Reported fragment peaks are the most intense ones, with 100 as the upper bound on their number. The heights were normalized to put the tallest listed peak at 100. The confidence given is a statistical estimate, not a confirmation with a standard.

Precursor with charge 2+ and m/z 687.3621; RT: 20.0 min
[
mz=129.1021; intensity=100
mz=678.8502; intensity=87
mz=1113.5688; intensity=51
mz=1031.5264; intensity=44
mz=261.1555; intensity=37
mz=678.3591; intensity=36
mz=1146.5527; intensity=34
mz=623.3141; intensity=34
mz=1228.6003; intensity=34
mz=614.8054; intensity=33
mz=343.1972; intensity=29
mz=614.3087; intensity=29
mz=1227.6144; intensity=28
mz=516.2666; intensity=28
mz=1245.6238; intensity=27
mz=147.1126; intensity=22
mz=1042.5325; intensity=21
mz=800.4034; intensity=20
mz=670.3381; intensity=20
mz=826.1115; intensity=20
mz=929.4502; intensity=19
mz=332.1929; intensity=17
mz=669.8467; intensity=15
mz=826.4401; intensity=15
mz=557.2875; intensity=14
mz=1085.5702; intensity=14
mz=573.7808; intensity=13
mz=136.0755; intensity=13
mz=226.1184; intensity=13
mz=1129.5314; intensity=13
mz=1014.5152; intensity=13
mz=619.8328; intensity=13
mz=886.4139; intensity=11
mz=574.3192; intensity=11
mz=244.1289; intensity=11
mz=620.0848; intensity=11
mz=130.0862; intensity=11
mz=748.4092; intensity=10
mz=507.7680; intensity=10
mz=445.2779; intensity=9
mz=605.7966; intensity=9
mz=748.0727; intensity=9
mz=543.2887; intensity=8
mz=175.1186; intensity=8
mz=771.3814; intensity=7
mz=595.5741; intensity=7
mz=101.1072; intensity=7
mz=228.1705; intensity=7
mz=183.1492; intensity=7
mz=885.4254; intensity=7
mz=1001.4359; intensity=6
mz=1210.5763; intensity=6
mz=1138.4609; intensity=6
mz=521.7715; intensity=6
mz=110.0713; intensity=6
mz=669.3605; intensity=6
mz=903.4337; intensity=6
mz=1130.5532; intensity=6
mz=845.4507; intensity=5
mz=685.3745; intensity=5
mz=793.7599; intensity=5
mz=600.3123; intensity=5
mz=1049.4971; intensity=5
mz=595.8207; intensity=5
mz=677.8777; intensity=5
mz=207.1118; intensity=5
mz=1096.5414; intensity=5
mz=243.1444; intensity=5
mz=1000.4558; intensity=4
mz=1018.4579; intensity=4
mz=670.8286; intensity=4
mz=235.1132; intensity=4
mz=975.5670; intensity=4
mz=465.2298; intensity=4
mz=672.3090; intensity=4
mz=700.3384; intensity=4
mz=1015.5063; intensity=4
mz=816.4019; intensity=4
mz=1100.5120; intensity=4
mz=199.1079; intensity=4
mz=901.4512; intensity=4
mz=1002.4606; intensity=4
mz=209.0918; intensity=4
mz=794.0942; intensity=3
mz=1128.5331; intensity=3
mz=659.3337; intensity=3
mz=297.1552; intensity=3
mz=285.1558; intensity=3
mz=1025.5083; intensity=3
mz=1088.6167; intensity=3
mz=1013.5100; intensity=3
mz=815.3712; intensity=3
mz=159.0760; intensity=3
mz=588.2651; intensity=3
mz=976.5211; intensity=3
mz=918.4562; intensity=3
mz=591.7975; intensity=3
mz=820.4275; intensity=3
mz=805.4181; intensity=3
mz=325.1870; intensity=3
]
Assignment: KVDWRDELANK
Confidence: 99%
Not ruled out: nothing close
Formula: C60H96N18O19
Matched intensity: 71%
Protein: Cycloartenol synthase-like protein (Amuc_0525, B2UNZ3)
Position in protein: 339-349
Organism: Akkermansia muciniphila
Precursor neutral mass: 1372.710 Da
Order not fixed by the main ion series: none
Peak assignments: {"y1-H2O": 129.1021, "p-NH3(2+)": 678.8502, "b9": 1113.5688, "y8": 1031.5264, "y2": 261.1555, "p-H2O(2+)": 678.3591, "y9": 1146.5527, "y10(2+)": 623.3141, "y10-NH3": 1228.6003, "y10-NH3(2+)": 614.8054, "b3": 343.1972, "b10(2+)": 614.3087, "b10": 1227.6144, "y8(2+)": 516.2666, "y10": 1245.6238, "y1": 147.1126, "b8": 1042.5325, "b6": 800.4034, "b7": 929.4502, "y3": 332.1929, "b9(2+)": 557.2875, "a9": 1085.5702, "y9(2+)": 573.7808, "y9-NH3": 1129.5314, "y5": 574.3192, "y2-NH3": 244.1289, "y1-NH3": 130.0862, "y4": 445.2779, "b10-NH3(2+)": 605.7966, "a1": 101.1072, "b2": 228.1705, "b10-NH3": 1210.5763, "b8(2+)": 521.7715, "y7": 845.4507, "b5": 685.3745, "b9-NH3": 1096.5414, "y2-H2O": 243.1444, "b7(2+)": 465.2298, "a7": 901.4512, "y9-H2O": 1128.5331, "b8-NH3": 1025.5083, "y8-H2O": 1013.5100, "b3-H2O": 325.1870}

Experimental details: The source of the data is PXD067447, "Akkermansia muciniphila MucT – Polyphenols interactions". Sampled organism(s): Akkermansia muciniphila ATCC BAA-835. The sample: strain: MucT (ATCC BAA-835); material: cells; medium: basal medium; treatment: vehicle control; time: 21 h. Proteolysis: trypsin. Instrument used: Orbitrap Exploris 480. Fragmentation used: HCD.